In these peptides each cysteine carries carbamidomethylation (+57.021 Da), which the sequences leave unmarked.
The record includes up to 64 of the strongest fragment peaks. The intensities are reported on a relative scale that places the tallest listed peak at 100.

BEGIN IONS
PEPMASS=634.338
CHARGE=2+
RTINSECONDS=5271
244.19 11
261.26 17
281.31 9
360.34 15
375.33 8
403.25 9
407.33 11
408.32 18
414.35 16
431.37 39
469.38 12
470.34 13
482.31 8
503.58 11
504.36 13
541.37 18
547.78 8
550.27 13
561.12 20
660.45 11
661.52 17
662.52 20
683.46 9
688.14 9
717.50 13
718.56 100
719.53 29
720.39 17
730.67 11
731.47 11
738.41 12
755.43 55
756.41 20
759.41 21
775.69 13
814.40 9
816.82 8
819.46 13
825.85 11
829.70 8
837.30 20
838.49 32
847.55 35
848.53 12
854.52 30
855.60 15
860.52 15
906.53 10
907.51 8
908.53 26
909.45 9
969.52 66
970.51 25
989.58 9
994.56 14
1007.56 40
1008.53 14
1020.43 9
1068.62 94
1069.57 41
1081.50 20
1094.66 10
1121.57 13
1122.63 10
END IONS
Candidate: AKVDVFAEFNK, 0.99
Chemical formula: C59H90N14O17 | Explained intensity: 44% | Backbone bonds with an ion: 9 of 10 | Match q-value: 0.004 | Measured neutral mass: 1266.661 Da | Order taken from the database: A1-K2
Peak assignments: 244.19: y2-NH3; 261.26: y2; 281.31: b3-H2O; 408.32: y3; 414.35: b4; 660.45: b6; 731.47: b7; 738.41: y6-NH3; 755.43: y6; 756.41: y6 isotope; 854.52: y7; 855.60: y7 isotope; 860.52: b8; 969.52: y8; 970.51: y8 isotope; 989.58: b9-H2O; 1007.56: b9; 1008.53: b9 isotope; 1068.62: y9; 1069.57: y9 isotope; 1121.57: b10; 1122.63: b10 isotope

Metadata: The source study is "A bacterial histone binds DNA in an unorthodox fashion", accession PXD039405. Sample details: organism: Bdellovibrio bacteriovorus; material: cells; extract: sucrose gradient top fraction (soluble cytosolic proteins); method: LTQ Orbitrap Velos, CID, 120 min stepped gradient. Cleavage enzyme: trypsin. How were the ions fragmented? By CID. Fragment m/z values are accurate only to about 0.5.